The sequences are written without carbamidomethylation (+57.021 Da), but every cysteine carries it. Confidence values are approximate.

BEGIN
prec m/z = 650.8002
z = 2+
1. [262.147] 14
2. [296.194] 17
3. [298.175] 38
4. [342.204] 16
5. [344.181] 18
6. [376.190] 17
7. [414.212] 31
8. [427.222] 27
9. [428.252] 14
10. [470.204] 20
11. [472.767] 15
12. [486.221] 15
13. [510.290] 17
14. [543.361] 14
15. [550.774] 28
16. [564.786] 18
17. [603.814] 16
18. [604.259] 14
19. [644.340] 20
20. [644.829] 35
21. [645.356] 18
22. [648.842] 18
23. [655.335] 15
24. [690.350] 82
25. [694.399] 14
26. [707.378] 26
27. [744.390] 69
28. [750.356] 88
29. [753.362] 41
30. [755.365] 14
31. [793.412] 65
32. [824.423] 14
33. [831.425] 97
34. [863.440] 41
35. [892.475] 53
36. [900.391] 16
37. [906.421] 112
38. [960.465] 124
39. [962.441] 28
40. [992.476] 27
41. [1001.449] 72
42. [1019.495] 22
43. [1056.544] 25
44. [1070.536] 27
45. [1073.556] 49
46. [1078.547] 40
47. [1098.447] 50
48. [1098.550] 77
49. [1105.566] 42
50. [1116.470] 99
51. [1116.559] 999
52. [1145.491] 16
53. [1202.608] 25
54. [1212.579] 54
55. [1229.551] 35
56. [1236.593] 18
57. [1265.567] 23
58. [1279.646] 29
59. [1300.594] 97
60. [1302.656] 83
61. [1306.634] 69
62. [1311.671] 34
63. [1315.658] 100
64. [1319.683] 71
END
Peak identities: {"y6": 753.362, "y7": 900.391, "y8": 1001.449, "y9": 1116.470, "y10": 1229.551, "y9-H2O": 1098.447, "prec": 1300.594}
Candidate: ALDTM[+15.9949]NFDVMK (90%)
PTMs: oxidation on M5
Molecular formula: C55H89N13O19S2
Monoisotopic mass: 1299.5839 Da
Matched intensity: 12%
Bond coverage: 5 of 10
Protein match: Polyadenylate-binding protein (Pabpc4, Q6PHQ9)
Residues: 68-78
Taxon: Mus musculus
Observed mass: 1299.586 Da

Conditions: Source organism: Mus musculus. Proteolysis was carried out with trypsin. These spectra were measured on timsTOF Pro 2. The software merged each recognised isotope cluster into one peak at charge 1.